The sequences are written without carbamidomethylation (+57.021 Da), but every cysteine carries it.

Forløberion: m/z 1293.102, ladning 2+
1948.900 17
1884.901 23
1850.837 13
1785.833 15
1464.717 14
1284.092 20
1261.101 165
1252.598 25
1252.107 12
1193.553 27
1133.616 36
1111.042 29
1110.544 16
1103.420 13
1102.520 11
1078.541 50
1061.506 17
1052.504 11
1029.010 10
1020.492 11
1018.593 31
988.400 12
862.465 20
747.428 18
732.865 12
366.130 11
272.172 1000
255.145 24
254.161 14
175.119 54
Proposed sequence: unassigned
Measured neutral mass: 2584.189 Da

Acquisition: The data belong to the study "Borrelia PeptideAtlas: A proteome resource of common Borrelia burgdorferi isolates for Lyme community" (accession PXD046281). The sample analysed here came from Borreliella burgdorferi.